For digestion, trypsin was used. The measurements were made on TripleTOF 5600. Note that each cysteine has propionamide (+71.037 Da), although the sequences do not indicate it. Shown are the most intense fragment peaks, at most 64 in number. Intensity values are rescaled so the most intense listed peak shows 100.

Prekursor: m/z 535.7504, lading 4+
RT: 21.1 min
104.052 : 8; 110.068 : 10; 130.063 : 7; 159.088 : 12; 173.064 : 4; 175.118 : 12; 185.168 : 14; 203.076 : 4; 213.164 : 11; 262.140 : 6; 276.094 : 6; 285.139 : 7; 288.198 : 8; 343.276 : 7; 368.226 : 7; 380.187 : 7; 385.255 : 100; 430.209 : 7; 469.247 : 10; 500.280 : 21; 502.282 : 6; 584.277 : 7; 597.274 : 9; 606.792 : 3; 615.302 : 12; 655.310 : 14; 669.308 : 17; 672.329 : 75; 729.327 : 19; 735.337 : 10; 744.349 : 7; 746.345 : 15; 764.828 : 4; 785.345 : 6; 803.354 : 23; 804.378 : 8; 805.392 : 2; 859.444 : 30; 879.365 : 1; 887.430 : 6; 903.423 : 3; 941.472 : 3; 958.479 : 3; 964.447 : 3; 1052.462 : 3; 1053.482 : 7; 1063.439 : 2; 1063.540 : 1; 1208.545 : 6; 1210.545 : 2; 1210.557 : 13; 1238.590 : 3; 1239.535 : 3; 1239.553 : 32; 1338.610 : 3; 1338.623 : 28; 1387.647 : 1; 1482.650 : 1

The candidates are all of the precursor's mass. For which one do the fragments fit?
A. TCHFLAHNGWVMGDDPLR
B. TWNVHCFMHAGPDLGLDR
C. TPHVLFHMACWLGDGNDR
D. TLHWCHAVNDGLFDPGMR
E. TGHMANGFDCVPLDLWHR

A
Count the b and y ions that match: 9 for A, 1 for B, 2 for C, 1 for D and 1 for E.

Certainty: 99%
Identified fragments: 104.052 is imm. M; 110.068 is imm. H; 175.118 is y1; 288.198 is y2; 368.226 is y3-NH3; 385.255 is y3; 500.280 is y4; 615.302 is y5; 655.310 is b5-H2O; 669.308 is b11²⁺; 672.329 is y6; 744.349 is b6; 1052.462 is b9